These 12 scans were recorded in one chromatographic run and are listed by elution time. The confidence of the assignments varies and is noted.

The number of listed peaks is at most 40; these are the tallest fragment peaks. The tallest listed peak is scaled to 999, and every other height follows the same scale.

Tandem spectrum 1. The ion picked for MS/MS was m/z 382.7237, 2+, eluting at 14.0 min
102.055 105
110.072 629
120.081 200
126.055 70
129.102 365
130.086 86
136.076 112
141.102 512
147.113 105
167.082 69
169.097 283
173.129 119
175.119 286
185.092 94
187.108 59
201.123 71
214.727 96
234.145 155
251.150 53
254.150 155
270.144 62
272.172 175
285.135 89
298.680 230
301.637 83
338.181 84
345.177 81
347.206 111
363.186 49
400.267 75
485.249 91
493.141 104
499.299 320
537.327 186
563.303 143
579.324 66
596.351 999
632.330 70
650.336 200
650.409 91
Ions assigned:
- a2, 141.102
- b2, 169.097
- y1, 175.119
- y5^2+, 298.680
- y6^2+, 347.206
- y4, 499.299
- y5-NH3, 579.324
- y5, 596.351
Candidate peptides:
1. APPPINR - 0.95
Mods: none
Calculated monoisotopic mass: 763.4341 Da
Bonds covered: 4 of 6
Protein match: Neuroblastoma suppressor of tumorigenicity 1 (nbl1, O73753)
Organism: Xenopus laevis
Neutral mass: 763.433 Da
Cleavage: one end was not made by the enzyme

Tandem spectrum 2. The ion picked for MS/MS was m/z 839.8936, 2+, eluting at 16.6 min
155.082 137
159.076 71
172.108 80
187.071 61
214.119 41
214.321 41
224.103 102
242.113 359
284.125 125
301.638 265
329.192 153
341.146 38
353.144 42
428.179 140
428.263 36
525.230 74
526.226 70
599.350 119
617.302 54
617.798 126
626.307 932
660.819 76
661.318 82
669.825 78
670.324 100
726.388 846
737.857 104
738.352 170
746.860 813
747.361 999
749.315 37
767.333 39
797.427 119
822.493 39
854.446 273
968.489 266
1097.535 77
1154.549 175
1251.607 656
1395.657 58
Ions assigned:
- internal PG, 155.082
- a2, 159.076
- b2, 187.071
- internal PGS-H2O, 224.103
- internal PGS, 242.113
- b3, 284.125
- y3, 329.192
- b4, 341.146
- b5, 428.179
- y4, 428.263
- b6, 525.230
- internal PGENGA, 526.226
- y13-H2O^2+, 617.302
- y13-NH3^2+, 617.798
- y13^2+, 626.307
- y14-H2O^2+, 660.819
- y14-NH3^2+, 661.318
- y14^2+, 669.825
- y14^2+ 13C, 670.324
- y7, 726.388
- y16-H2O^2+, 737.857
- y16-NH3^2+, 738.352
- y16^2+, 746.860
- y16^2+ 13C, 747.361
- y8, 797.427
- y9, 854.446
- y10, 968.489
- y11, 1097.535
- y12, 1154.549
- y13, 1251.607
- y15, 1395.657
Candidate peptides:
1. GEPGSPGENGAP(ox)GQVGPR - 0.70
Neutral mass: 1677.773 Da

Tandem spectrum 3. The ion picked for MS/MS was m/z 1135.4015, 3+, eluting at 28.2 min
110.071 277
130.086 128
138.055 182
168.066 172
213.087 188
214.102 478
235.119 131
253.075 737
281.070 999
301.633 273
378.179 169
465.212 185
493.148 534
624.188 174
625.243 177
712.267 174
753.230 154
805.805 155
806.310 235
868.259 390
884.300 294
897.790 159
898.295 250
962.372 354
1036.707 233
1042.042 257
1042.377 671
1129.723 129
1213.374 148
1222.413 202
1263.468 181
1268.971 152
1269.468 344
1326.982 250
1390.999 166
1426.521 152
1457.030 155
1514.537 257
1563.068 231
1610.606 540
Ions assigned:
- imm. H, 110.071
- y1-NH3, 130.086
- internal PD, 213.087
- internal HP, 235.119
- a2, 253.075
- b2, 281.070
- y3, 378.179
- y4, 465.212
- b4, 493.148
- b5, 624.188
- y5, 625.243
- y6, 712.267
- b6, 753.230
- y14^2+, 805.805
- y14^2+ 13C, 806.310
- b7, 868.259
- b14^2+, 897.790
- b14^2+ 13C, 898.295
- y8, 962.372
- y26^3+, 1042.042
- y26^3+ 13C, 1042.377
- precursor-NH3^3+, 1129.723
- b10, 1213.374
- y11, 1263.468
- y21^2+, 1268.971
- y21^2+ 13C, 1269.468
- y23^2+, 1390.999
- y12, 1426.521
- y14, 1610.606
Candidate peptides:
1. C(pyrocam)HPDMEDGC(cam)QHFC(cam)HPSYGEDSYSC(cam)SC(cam)AK - 0.75
Neutral mass: 3403.183 Da

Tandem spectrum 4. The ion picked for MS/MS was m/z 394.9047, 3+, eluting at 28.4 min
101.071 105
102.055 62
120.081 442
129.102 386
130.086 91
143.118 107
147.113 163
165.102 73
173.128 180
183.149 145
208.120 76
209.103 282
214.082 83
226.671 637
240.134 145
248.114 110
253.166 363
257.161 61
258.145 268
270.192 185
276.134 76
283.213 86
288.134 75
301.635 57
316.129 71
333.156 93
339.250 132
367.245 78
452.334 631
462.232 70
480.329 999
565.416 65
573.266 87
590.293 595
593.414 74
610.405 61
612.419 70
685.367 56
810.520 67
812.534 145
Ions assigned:
- imm. Q, 101.071
- imm. F, 120.081
- y1-H2O, 129.102
- y1-NH3, 130.086
- y1, 147.113
- y4^2+, 240.134
- b2-NH3, 253.166
- y2-H2O, 257.161
- y2-NH3, 258.145
- b2, 270.192
- internal FQ, 276.134
- internal E(-h2o)GF, 316.129
- internal GFQ, 333.156
- a3, 339.250
- b3, 367.245
- a4, 452.334
- y4-NH3, 462.232
- b4, 480.329
- a5, 565.416
- y5-NH3, 573.266
- y5, 590.293
- b5, 593.414
- y6-H2O, 685.367
Candidate peptides:
1. IRPILE(-h2o)GFQK - 0.90
Mods: dehydration on E6
Calculated monoisotopic mass: 1181.6921 Da
Bonds covered: 6 of 9
Protein match: Apolipoprotein A-I precursor (apoa1.S, Q7SZA1)
Organism: Xenopus laevis
Neutral mass: 1181.692 Da

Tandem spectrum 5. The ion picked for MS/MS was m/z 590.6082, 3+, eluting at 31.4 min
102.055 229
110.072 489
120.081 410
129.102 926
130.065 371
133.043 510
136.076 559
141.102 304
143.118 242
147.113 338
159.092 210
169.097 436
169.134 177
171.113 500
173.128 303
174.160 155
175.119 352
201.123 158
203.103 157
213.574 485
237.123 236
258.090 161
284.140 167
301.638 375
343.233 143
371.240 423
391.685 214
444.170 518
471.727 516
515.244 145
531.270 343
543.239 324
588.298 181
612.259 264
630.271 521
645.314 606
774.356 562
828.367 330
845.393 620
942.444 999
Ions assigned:
- imm. E, 102.055
- a1, 133.043
- internal PA-CO, 141.102
- imm. W, 159.092
- internal PA, 169.097
- y1, 175.119
- b2, 258.090
- internal PW, 284.140
- y3, 371.240
- b3, 444.170
- y8^2+, 471.727
- a4, 515.244
- y4, 531.270
- b4, 543.239
- b5-H2O, 612.259
- b5, 630.271
- y5, 645.314
- y6, 774.356
- b7, 828.367
- y7, 845.393
- y8, 942.444
Candidate peptides:
1. C(cam)PWVSPTPAENC(cam)PVR - 0.99
Mods: carbamidomethylation on C1 and carbamidomethylation on C12
Calculated monoisotopic mass: 1768.8025 Da
Bonds covered: 11 of 14
Neutral mass: 1768.803 Da

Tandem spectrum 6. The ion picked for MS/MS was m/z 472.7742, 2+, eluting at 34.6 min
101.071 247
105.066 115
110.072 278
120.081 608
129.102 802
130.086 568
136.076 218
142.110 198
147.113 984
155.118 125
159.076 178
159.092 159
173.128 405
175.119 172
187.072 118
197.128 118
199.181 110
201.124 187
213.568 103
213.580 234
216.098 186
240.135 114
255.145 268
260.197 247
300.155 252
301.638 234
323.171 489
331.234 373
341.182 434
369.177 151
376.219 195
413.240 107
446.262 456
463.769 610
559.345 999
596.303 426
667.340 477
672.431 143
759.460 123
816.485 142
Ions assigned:
- a1, 101.071
- y1-H2O, 129.102
- y1-NH3, 130.086
- y1, 147.113
- internal DA-CO, 159.076
- internal SI-CO, 173.128
- internal DA, 187.072
- internal SI, 201.124
- y2, 260.197
- internal LDA, 300.155
- y3, 331.234
- b4-NH3, 369.177
- internal ILDA, 413.240
- y4, 446.262
- precursor-H2O^2+, 463.769
- y5, 559.345
- b6-H2O, 596.303
- b7-H2O, 667.340
- y6, 672.431
- y7, 759.460
- y8, 816.485
Candidate peptides:
1. QGSILDAIK - 0.99
Mods: none
Calculated monoisotopic mass: 943.5338 Da
Bonds covered: 8 of 8
Protein match: Collagen alpha-1(II) chain (col1a1.L, A0A1L8ESC0)
Organism: Xenopus laevis
Neutral mass: 943.534 Da
Cleavage: one end was not made by the enzyme

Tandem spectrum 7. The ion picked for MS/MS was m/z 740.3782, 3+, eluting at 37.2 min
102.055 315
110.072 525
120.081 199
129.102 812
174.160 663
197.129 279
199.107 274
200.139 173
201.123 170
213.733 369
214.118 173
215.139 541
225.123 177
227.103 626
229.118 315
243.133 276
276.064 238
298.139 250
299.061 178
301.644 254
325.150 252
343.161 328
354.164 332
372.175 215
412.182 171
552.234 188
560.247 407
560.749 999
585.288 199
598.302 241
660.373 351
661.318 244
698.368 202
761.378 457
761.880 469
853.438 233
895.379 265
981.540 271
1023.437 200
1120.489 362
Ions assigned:
- a1, 102.055
- y1-H2O, 129.102
- a2, 215.139
- b2-H2O, 225.123
- b2, 243.133
- internal EVN-H2O, 325.150
- internal EVN, 343.161
- b3-H2O, 354.164
- b3, 372.175
- internal PEGQ, 412.182
- b5, 585.288
- b6, 698.368
- y14^2+, 761.378
- y14^2+ 13C, 761.880
- y8, 853.438
- y9, 981.540
Candidate peptides:
1. EIEVNIPEGQEKPE(-h2o)AAVQEK - 0.15
2. EIEVNIPEGQEKPEAAVQE(-h2o)K - 0.15
Same sequence; the site is what is uncertain.
Neutral mass: 2218.113 Da

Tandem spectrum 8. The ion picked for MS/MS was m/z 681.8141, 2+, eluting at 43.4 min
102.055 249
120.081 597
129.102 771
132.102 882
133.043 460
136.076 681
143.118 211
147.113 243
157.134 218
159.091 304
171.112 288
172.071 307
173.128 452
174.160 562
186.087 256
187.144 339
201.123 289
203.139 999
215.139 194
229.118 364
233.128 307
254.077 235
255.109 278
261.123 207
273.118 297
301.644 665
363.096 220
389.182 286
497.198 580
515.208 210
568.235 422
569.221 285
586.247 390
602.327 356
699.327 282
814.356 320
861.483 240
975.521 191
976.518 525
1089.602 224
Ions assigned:
- a1, 102.055
- y1, 132.102
- imm. C(cam), 133.043
- y2, 203.139
- internal DSC(cam), 363.096
- b5-H2O, 497.198
- b5, 515.208
- b6-H2O, 568.235
- b6-NH3, 569.221
- b6, 586.247
- b7, 699.327
- b8, 814.356
Candidate peptides:
1. EEANAALDSC(cam)VAL - 0.99
Mods: carbamidomethylation on C10
Calculated monoisotopic mass: 1361.6133 Da
Bonds covered: 6 of 12
Neutral mass: 1361.614 Da
Cleavage: one end was not made by the enzyme

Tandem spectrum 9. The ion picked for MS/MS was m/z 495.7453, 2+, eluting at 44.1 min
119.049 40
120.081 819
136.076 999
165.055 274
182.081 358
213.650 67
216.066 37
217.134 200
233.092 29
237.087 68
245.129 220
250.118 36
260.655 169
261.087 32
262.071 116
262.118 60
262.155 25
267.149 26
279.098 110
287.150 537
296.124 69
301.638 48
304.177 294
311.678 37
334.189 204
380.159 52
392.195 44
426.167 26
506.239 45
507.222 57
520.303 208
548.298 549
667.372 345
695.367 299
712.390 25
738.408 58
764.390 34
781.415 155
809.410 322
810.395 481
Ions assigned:
- imm. F, 120.081
- imm. Y, 136.076
- y1, 182.081
- internal PF-CO, 217.134
- internal PF, 245.129
- internal FN, 262.118
- y2-NH3, 279.098
- b2-NH3, 287.150
- y2, 296.124
- b2, 304.177
- internal PFF, 392.195
- y3-NH3, 426.167
- internal PFFN, 506.239
- a4, 520.303
- b4, 548.298
- a5, 667.372
- b5, 695.367
- a6, 781.415
- b6, 809.410
Candidate peptides:
1. FRPFFNY - 0.95
Mods: none
Calculated monoisotopic mass: 989.4759 Da
Bonds covered: 4 of 6
Neutral mass: 989.476 Da
Cleavage: one end was not made by the enzyme

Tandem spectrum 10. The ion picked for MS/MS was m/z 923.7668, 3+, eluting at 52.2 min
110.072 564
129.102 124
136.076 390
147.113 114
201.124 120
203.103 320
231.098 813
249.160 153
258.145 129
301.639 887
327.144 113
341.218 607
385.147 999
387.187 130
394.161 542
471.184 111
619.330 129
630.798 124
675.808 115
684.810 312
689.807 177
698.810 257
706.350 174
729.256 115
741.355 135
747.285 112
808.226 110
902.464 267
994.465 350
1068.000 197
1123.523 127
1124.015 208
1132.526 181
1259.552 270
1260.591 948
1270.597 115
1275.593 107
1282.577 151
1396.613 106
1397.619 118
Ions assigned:
- imm. H, 110.072
- y1-H2O, 129.102
- imm. Y, 136.076
- y1, 147.113
- y3^2+, 203.103
- b2, 231.098
- y2-H2O, 258.145
- y3-H2O, 387.187
- b3, 394.161
- y5, 619.330
- y10^2+, 630.798
- b12-H2O^2+, 689.807
- b12^2+, 698.810
- y7, 902.464
- y17^2+, 994.465
- y18^2+, 1068.000
- y19-NH3^2+, 1123.523
- y19-NH3^2+ 13C, 1124.015
- b11, 1259.552
- y10, 1260.591
- b12, 1396.613
- b12 13C, 1397.619
Candidate peptides:
1. TEYIQFPEAASHLPTC(cam)PWTIEEK, carrying a sodium ion in place of a proton (+21.982 Da) at an undetermined site - 0.90
Neutral mass: 2768.279 Da

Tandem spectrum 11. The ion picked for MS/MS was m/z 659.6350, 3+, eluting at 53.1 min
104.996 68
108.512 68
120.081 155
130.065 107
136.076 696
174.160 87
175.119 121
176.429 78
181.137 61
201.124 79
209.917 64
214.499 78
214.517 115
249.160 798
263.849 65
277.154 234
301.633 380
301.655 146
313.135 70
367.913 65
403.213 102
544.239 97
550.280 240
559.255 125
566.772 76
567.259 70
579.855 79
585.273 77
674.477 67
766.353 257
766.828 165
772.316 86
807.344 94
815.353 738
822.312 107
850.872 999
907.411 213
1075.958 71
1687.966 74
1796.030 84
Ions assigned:
- imm. F, 120.081
- imm. Y, 136.076
- y1, 175.119
- internal LS, 201.124
- a2, 249.160
- b2, 277.154
- y3, 403.213
- y4, 550.280
- y6, 766.353
- y12^2+, 766.828
- y13^2+, 815.353
- y14^2+, 850.872
- y15^2+, 907.411
Candidate peptides:
1. YIAPC(cam)LDNELSEFPMR, carrying a sodium ion in place of a proton (+21.982 Da) at an undetermined site - 0.90
Protein match: SPARC (sparc.S, Q7ZXF8)
Organism: Xenopus laevis
Neutral mass: 1975.883 Da

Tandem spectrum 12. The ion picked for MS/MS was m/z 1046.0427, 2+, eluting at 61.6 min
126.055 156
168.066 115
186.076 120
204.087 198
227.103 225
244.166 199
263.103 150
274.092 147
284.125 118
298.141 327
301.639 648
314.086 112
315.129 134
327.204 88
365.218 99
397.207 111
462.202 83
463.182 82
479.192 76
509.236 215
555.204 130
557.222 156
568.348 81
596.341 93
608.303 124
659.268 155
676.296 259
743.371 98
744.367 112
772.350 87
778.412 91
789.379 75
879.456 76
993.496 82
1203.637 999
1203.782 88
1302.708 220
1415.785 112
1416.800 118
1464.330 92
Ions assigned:
- b2, 263.103
- internal AEN, 315.129
- internal NVL, 327.204
- internal FAEN, 462.202
- b4, 463.182
- y4, 509.236
- internal PLNTGI, 596.341
- y5, 608.303
- b6-NH3, 659.268
- b6, 676.296
- b7-NH3, 772.350
- y7, 778.412
- b7, 789.379
- y8, 879.456
- y9, 993.496
- y11, 1203.637
- y12, 1302.708
- y13, 1415.785
- y13 13C, 1416.800
Candidate peptides:
1. DFAENVLVPLNTGIVSGW(diox)K - 0.85
Mods: dioxidation on W18
Calculated monoisotopic mass: 2090.0684 Da
Bonds covered: 10 of 18
Protein match: Vitamin K-dependent protein Z (proz.L, A0A1L8HH14)
Organism: Xenopus laevis
Neutral mass: 2090.071 Da

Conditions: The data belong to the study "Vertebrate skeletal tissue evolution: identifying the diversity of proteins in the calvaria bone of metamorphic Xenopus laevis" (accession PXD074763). In terms of species, the sample is from Xenopus laevis. Protease: trypsin. Fragmentation: HCD; instrument: Q Exactive HF-X.